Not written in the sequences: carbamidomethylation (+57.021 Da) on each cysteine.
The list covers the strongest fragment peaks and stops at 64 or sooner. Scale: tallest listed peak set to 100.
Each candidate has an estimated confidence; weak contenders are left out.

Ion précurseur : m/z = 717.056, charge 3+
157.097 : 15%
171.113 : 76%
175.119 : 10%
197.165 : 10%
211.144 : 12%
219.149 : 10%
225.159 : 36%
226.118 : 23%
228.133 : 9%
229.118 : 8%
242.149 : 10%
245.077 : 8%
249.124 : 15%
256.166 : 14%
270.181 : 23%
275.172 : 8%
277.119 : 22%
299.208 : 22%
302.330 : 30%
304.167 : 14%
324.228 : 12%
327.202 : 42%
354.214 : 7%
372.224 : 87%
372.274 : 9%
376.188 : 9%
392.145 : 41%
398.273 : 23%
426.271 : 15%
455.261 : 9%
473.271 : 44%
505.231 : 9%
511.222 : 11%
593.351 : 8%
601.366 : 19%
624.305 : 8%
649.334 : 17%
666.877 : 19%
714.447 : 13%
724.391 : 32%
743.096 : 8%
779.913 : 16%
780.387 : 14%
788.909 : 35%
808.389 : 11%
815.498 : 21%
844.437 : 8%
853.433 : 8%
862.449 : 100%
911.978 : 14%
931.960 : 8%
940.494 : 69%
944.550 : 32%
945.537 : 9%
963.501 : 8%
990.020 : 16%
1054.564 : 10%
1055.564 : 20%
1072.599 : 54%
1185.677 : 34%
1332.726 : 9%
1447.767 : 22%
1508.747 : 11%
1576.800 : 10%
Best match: GLVGVFEDFLQETLKTPQK (99%)
Mods: none; Elemental formula: C99H157N23O30; Monoisotopic mass: 2148.1467 Da; Intensity explained: 80%; Bond coverage: 16 of 18; Order not shown by the fragments: G1-L2, Q18-K19
Annotation:
y14(2+): 862.449
y3: 372.224
b2: 171.113
y16(2+): 940.494
y9: 1072.599
y4: 473.271
b4: 327.202
int FED: 392.145
y13(2+): 788.909
y10: 1185.677
y8: 944.550
y12(2+): 724.391
int PQ: 226.118
b3: 270.181
a5: 398.273
int FE: 277.119
y12: 1447.767
a4: 299.208
y7: 815.498
y9-NH3: 1055.564
y11(2+): 666.877
y5: 601.366
y13-H2O(2+): 779.913
y17(2+): 990.020
b5: 426.271
int VG: 157.097
int FE-CO: 249.124
y15(2+): 911.978
int VGV: 256.166
int GVF: 304.167
y6: 714.447
y13: 1576.800
int LQ: 242.149
y4-H2O: 455.261
int VFE: 376.188
y4-H2O(2+): 228.133
int EDFL: 505.231
y10(2+): 593.351
y2: 275.172
y14-H2O(2+): 853.433
int ED: 245.077
y3-H2O: 354.214

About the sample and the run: The sample was sourced from Giardia duodenalis assemblage B. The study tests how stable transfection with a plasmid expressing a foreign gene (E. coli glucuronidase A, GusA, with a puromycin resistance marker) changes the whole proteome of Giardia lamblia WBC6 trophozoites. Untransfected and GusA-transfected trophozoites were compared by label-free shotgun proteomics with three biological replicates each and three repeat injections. Sample conditions: strain: WBC6; material: trophozoites; genotype: wild type (untransfected); medium: modified TYI-S-33. Digestion enzyme: trypsin. Tandem mass spectra were obtained on Q Exactive HF by means of HCD fragmentation.